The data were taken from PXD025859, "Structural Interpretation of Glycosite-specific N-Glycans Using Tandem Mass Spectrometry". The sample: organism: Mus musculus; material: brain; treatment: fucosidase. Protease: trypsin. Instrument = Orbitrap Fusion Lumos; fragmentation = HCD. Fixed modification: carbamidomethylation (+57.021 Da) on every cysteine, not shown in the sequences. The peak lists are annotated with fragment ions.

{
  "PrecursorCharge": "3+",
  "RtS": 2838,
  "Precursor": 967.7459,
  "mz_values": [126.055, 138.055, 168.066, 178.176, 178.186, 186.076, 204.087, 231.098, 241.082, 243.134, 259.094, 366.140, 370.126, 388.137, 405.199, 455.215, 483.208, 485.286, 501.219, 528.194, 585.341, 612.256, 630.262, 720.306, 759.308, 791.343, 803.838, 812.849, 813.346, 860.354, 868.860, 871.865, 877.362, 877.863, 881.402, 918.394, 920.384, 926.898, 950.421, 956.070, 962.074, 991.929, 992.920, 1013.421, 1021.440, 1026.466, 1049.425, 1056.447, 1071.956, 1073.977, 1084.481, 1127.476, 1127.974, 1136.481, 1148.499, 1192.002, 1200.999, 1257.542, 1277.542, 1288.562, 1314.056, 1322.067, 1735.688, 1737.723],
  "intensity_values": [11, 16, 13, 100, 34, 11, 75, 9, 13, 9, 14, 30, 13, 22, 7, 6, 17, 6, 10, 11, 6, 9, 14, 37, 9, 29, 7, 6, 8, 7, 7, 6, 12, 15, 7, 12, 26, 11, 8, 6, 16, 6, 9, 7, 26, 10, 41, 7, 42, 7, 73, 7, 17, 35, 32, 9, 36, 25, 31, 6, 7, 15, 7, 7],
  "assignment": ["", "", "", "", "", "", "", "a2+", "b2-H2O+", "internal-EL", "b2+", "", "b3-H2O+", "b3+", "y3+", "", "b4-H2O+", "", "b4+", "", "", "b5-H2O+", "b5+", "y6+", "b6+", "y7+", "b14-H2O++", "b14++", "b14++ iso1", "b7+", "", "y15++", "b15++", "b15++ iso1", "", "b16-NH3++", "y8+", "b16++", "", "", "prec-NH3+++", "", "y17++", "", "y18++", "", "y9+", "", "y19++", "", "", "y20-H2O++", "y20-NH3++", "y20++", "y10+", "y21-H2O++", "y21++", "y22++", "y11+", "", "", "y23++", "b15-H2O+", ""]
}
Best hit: EEELEETGNQHNDVEVEEAGEEEEK (0.99)
Modifications: none; Intensity explained: 58%; Cleavages seen: 15 of 24; From protein: Pinin (Pnn, O35691); Residues: 315-339; Taxon: Mus musculus; Residues the ladder does not order: N9-Q10, H11-V14, G20-E22, E23-K25